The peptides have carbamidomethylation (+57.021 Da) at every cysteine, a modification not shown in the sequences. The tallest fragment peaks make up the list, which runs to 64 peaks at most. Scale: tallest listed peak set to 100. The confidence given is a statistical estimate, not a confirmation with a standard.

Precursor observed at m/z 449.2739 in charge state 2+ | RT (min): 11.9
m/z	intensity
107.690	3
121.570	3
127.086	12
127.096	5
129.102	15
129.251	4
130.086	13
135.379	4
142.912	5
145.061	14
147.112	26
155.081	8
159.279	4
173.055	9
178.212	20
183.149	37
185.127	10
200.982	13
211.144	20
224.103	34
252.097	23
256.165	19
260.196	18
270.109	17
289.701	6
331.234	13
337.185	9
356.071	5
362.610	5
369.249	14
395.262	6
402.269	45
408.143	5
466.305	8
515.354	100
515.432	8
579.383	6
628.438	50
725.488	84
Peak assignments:
- 147.112: y1
- 260.196: y2
- 331.234: y3
- 402.269: y4
- 515.354: y5
- 628.438: y6
- 725.488: y7
- 173.055: b2
- 270.109: b3
- 129.102: y1-H2O
- 130.086: y1-NH3
- 252.097: b3-H2O
- 145.061: a2
- 127.086: int GP-CO
- 155.081: int GP
- 183.149: int PL-CO
- 185.127: int LA
- 211.144: int PL
- 256.165: int LAA
- 369.249: int LLAA
- 395.262: int PLLA
- 466.305: int PLLAA
- 579.383: int PLLAAL
Sequence: DGPLLAALK
Confidence: 0.99
Also possible: none found
Formula: C41H72N10O12
Theoretical neutral mass: 896.5331 Da
Precursor error: +0.1 ppm
Share of listed intensity explained: 81%
Cleavages seen: 7 of 8
Neutral mass: 896.533 Da
Stretches of unproven order: D1-G2

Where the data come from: The sample was digested using trypsin. Data were collected on Orbitrap Fusion Lumos.